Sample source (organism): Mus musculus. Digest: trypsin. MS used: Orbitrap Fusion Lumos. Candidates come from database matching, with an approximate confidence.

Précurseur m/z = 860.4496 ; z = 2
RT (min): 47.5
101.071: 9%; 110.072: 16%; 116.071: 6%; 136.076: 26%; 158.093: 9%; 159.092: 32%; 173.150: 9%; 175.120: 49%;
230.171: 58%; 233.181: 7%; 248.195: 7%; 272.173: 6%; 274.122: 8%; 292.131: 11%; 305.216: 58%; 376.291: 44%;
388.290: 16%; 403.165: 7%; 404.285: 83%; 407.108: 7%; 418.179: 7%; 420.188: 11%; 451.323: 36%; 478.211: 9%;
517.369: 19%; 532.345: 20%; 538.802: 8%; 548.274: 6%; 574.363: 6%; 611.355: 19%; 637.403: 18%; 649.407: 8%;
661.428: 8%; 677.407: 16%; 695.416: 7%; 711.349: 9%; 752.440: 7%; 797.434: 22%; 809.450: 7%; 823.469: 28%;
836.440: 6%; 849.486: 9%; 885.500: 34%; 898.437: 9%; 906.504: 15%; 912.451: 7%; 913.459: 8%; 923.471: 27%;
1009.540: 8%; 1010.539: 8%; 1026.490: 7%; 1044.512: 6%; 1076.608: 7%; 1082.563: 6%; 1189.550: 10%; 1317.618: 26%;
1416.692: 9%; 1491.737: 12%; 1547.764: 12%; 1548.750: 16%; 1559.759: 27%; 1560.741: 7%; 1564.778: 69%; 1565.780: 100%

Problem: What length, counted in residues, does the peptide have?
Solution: Residue count: 8.

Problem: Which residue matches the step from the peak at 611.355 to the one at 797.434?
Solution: The two peaks differ by 186.079; this matches tryptophan (W), residue mass 186.079.

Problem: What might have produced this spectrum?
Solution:
1. [+304.2071]-VLC[+57.0215]MDWC[+57.0215]K[+304.2071] 90%
2. [+304.2071]-VQYQWYLMER 5%

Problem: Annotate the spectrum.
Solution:
* 159.092 = imm(W)
* 305.216 = tag ion
* 376.291 = a1
* 404.285 = b1
* 407.108 = internal C[+57.0215]MD
* 451.323 = y1
* 517.369 = b2
* 611.355 = y2
* 649.407 = a3
* 677.407 = b3
* 797.434 = y3
* 923.471 = b5

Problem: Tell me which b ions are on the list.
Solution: b1, b2, b3 and b5.

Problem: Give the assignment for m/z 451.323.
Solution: The peak at m/z 451.323 belongs to y1, i.e. the last residue (K), charge 1+.